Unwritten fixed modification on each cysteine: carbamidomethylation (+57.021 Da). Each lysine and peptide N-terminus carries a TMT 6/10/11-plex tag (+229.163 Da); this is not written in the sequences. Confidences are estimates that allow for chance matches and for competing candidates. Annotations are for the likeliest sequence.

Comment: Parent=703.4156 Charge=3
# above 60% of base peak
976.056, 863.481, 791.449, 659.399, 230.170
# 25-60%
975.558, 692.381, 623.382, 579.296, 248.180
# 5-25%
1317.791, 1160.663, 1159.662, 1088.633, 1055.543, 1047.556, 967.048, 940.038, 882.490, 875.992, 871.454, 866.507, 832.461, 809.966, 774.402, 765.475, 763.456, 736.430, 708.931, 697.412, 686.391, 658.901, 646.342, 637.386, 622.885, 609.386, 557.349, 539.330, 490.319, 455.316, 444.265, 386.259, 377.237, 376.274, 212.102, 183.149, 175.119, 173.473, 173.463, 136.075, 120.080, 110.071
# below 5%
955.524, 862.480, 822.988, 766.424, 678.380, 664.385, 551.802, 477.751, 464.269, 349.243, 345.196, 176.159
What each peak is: immonium F at 120.08, cleaved tag at 230.17, a1 at 349.24, y1 at 376.27, b1 at 377.24, PK internal at 455.32, b2 at 464.27, y2 at 490.32, b3 at 579.30, b7 2+ at 623.38, y3 at 637.39, y7 2+ at 659.40, a4 at 664.39, b4 at 692.38, p-H2O 3+ at 697.41, y8 2+ at 708.93, b9 2+ at 736.43, a5 at 763.46, y9 2+ at 765.48, y4 at 766.42, b5 at 791.45, b10 2+ at 809.97, y10 2+ at 822.99, y5 at 863.48, y11 2+ at 866.51, y7 at 1317.79
Best match: FSDLVPKPEFNK
Confidence: 99%
Mods: only the fixed ones | Monoisotopic mass: 2107.2286 Da | Mass error: -1.7 ppm | Intensity explained: 61% | Observed mass: 2107.225 Da | Residues the ladder does not order: P6-K7

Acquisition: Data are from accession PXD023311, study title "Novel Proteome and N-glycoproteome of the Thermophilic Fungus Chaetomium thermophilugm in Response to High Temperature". Sample species: Thermochaetoides thermophila. Conditions of this sample: strain: CGMCC 3.17990; material: mycelium; medium: CCM medium; time: 3 days growth; temperature: 30, 50 and 55 °C mixed in one TMT set; fraction: 16. Digestion of the proteins employed trypsin. The fragmentation method was HCD, and the measurements were made on Q Exactive Plus.